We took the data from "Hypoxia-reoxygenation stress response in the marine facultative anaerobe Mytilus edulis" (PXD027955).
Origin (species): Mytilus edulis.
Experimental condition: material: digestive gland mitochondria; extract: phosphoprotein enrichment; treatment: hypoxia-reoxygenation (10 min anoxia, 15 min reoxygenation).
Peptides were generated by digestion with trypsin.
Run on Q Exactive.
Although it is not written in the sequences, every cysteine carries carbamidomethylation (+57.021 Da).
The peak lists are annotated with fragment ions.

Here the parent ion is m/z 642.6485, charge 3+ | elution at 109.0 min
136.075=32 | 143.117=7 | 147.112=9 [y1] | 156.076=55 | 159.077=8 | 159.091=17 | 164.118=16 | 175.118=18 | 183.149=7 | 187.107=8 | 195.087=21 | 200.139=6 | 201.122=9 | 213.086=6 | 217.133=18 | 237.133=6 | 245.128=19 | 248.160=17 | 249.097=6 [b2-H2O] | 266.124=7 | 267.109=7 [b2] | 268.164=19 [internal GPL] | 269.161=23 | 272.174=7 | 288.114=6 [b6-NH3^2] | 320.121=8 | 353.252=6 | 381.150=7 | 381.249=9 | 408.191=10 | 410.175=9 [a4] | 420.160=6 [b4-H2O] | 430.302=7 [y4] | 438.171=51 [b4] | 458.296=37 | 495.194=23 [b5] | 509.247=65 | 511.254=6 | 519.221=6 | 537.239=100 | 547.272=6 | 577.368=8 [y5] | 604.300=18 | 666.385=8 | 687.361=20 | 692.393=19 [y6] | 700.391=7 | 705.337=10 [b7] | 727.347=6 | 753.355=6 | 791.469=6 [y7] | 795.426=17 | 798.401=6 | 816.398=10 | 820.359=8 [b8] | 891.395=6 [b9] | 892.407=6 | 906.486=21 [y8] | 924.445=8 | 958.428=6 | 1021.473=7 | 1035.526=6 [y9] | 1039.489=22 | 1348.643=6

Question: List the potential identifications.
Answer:
1. EHGNGPLDAEDVDFGLIK (confidence 99%)

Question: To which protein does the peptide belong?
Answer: Enhancer of mRNA-decapping protein 4 WD40 repeat region domain-containing protein (MEDL_24785, A0A8S3RQL2), residues 551 to 568.

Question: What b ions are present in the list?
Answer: b2, b4, b5, b7, b8 and b9.